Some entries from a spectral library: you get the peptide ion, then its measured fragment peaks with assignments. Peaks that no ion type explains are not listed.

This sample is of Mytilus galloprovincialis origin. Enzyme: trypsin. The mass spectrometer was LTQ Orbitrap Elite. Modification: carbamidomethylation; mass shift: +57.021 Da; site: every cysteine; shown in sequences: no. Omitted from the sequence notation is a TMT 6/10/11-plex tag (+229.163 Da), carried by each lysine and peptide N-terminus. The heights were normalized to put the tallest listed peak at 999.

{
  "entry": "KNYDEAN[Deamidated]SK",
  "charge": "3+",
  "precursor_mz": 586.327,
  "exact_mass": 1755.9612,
  "peaks": [[136.075, 71, "immonium Y"], [230.170, 999, "intact tag"], [294.218, 37, "b1^2"], [376.276, 215, "y1"], [463.307, 782, "y2"], [578.335, 239, "y3"], [649.371, 139, "y4"], [701.467, 88, "b2"], [760.402, 51, "y5-H2O"], [778.413, 131, "y5"], [836.544, 173, "a3"], [979.552, 459, "b4"], [1056.494, 35, "y7"], [1080.600, 155, "a5"], [1108.596, 204, "b5"], [1170.541, 51, "y8"], [1294.660, 204, "b7"]]
}
Confidence in the match: firm, 99%